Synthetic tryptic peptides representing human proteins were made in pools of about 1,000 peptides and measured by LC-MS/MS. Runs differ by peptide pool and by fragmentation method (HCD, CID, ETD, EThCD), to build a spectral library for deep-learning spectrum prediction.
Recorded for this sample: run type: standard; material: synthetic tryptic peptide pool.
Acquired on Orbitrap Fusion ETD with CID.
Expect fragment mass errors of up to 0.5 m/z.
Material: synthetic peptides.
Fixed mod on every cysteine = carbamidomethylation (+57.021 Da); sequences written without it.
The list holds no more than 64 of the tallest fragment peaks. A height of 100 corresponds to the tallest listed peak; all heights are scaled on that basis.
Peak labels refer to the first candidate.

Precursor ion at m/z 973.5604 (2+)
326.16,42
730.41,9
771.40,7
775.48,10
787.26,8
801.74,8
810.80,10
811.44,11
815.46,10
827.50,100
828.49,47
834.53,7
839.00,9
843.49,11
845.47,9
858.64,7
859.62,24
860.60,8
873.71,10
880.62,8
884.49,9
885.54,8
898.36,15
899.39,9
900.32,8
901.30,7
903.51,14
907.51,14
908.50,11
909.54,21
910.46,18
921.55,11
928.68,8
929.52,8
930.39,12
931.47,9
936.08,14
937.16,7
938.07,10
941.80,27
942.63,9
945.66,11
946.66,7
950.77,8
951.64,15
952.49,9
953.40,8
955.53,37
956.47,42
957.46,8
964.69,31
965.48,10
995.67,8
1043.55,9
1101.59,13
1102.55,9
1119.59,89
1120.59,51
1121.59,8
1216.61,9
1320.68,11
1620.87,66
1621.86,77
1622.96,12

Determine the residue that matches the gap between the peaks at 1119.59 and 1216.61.
The observed gap, 97.02, agrees with the residue mass of proline (P), 97.05.

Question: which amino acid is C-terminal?
It is leucine or isoleucine (L/I).

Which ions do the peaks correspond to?
326.16 = y3; 730.41 = y7; 775.48 = b7; 815.46 = b8-NH3; 827.50 = y8; 828.49 = y8 M+1; 859.62 = b17 2+; 903.51 = b9; 956.47 = y9; 957.46 = y9 M+1; 964.69 = prec-H2O 2+; 1043.55 = y10; 1101.59 = b11-H2O; 1119.59 = b11; 1120.59 = b11 M+1; 1216.61 = b12; 1620.87 = b16; 1621.86 = b16 M+1

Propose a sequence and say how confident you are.
ILIHGLQGASEPPPPLPPL
Estimated confidence: 99%
Next best: none